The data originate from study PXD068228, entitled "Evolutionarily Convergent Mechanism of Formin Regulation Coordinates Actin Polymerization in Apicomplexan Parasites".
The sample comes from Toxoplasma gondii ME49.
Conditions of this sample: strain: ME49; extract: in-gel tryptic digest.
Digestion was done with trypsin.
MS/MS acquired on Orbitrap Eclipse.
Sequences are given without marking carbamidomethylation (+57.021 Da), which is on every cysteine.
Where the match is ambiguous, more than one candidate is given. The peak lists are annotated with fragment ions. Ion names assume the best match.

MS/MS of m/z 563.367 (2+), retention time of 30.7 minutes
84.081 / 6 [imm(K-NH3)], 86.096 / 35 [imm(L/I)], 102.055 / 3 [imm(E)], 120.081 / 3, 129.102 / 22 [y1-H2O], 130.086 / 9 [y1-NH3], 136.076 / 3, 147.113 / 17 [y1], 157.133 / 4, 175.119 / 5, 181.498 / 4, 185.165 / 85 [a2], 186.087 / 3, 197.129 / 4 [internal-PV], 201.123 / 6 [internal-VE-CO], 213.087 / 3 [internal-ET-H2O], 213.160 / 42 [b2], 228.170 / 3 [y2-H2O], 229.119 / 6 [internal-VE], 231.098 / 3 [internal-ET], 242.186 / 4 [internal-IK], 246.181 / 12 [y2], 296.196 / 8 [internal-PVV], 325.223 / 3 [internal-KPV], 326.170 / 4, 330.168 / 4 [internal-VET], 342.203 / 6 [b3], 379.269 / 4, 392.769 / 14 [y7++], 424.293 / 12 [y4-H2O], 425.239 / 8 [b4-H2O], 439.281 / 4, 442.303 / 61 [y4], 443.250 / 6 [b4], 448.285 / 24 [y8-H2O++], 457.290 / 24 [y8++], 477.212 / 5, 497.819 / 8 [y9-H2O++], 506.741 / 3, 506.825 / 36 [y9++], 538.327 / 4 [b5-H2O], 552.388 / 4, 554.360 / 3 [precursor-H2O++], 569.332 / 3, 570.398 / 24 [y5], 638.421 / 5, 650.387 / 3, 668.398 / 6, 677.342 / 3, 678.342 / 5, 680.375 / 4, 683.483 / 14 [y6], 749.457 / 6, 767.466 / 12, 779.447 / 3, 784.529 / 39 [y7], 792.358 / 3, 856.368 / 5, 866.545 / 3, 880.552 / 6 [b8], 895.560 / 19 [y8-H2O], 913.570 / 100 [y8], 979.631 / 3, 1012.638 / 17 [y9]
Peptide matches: {"IVETIKPVVK": "firm, 99%"}
PTMs: none
Matched intensity: 87%
Bonds covered: 8 of 9
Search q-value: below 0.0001
From protein: Alveolin domain containing intermediate filament IMC3 (ALV3, A0A125YIN2)